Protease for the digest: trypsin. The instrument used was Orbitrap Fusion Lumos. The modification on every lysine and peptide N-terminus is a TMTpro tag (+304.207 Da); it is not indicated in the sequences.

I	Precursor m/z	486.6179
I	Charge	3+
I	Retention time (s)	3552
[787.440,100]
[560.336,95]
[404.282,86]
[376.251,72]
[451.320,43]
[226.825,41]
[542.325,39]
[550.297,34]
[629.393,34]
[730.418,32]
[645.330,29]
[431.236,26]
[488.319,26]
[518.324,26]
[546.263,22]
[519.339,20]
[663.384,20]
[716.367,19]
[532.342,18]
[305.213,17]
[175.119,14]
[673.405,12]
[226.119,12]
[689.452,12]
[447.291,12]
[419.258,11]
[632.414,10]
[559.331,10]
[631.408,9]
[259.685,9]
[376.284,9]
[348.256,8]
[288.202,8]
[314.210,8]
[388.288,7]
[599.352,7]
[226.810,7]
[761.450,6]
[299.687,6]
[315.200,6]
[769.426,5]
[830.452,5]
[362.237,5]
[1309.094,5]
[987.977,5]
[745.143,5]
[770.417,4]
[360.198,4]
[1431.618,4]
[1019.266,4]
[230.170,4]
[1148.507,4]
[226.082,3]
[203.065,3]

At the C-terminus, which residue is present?
R (arginine).

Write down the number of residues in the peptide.
Its length is 11 residues.

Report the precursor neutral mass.
The calculation (m/z − 1.00728) × 3 returns 1456.832 Da.

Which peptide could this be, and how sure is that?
{"VPQLAVDAQGR": 0.99}

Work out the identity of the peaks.
ion	m/z
b(1)	404.28
b(3)	629.39
y(6)	645.33
y(4)	431.24
y(5)	546.26
y(7)	716.37
cleaved tag	305.21
y(1)	175.12
a(1)	376.28
y(3)	360.20

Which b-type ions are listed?
b1 and b3.

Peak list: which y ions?
y1, y3, y4, y5, y6 and y7.

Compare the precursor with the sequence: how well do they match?
theoretical_mz=486.6180; error=-0.3 ppm.